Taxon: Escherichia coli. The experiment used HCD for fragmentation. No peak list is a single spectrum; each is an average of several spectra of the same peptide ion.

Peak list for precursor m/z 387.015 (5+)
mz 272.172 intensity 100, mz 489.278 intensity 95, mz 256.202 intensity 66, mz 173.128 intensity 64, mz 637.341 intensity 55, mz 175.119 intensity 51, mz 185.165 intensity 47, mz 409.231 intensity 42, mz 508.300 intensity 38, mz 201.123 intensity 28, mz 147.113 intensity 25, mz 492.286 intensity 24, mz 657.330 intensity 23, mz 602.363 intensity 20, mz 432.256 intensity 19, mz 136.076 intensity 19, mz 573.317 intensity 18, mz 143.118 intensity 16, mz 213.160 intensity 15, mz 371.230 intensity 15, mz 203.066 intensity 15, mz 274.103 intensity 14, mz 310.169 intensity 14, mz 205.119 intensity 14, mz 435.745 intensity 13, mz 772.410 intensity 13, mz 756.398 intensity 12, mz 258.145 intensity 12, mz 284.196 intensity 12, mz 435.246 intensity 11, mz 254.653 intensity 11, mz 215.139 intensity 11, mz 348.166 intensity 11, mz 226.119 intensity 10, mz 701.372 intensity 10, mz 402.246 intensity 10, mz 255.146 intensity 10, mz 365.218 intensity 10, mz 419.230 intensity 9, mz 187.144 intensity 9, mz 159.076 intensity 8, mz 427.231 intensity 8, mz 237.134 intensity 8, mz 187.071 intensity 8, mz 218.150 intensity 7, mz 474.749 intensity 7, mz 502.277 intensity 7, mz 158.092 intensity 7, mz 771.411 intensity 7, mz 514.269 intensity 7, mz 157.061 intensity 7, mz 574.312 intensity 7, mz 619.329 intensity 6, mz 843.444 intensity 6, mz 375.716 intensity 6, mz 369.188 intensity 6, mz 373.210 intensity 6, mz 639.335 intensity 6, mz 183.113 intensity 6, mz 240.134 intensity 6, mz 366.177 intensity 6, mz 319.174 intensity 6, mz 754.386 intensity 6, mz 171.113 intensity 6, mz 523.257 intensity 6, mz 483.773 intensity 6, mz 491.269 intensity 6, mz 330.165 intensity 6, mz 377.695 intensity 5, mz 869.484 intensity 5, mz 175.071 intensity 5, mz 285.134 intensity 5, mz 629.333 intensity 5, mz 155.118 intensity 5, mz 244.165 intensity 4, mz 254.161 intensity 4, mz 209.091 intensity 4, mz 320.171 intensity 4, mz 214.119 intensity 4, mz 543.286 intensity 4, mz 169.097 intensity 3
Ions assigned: y1 +R at 175.12 | y2 +P at 272.17 | y3 +H at 409.23 | y3++ at 205.12 | y4 +V at 508.30 | y4++ at 254.65 | y5 +E at 637.34 | y5++ at 319.17 | y6++ +I at 375.72 | y7++ +S at 419.23 | b2 +IV at 213.16 | b7 at 869.48 | b7++ at 435.25 | b8++ +P at 483.77 | y1-NH3 at 158.09 | y2-H2O at 254.16 | y2-NH3 at 255.15 | y4-NH3 at 491.27 | y5-H2O at 619.33 | a2 at 185.17 | int. SIE at 330.17 | int. EVH-H2O at 348.17 | int. EVH at 366.18 | int. KREE at 543.29
Peptide candidates:
  IVNKREEPQSIEVHPR (prob. 99%)
Monoisotopic mass: 1930.0385 Da
Share of listed intensity explained: 38%
Bonds covered: 10 of 15
From protein: HTH-type transcriptional repressor PurR (purR, P0ACP7)
Location: 309-324